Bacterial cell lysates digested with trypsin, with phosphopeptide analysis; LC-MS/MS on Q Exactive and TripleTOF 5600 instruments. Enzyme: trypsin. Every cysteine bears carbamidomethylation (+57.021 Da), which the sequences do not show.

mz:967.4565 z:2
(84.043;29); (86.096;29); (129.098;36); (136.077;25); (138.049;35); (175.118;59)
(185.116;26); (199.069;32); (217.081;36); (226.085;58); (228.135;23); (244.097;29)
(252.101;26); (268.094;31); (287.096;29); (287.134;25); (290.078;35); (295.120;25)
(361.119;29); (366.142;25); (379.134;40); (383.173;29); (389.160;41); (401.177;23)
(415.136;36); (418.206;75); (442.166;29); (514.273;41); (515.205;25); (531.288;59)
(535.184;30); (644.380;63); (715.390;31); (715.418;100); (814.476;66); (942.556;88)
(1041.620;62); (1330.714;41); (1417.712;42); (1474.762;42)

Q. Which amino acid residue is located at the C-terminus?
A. It is arginine (R).

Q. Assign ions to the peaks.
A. y1 175.118, y3 418.206, y4 531.288, y5 644.380, y6 715.418, y7 814.476, y9 1041.620, y12 1417.712, b2 244.097, y2-NH3 287.134, y3-NH3 401.177, b2-H2O 226.085, b4-H2O 442.166, internal DT 217.081, internal VQ 228.135, immonium L/I 86.096

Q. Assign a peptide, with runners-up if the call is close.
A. ENDTGSCEVQVALLNER - very high

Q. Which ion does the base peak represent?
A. m/z 715.418 is y6: the last 6 residues (ALLNER), charge 1+.

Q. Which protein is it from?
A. Small ribosomal subunit protein uS15 (rpsO, P56022, Helicobacter pylori), residues 19 to 35.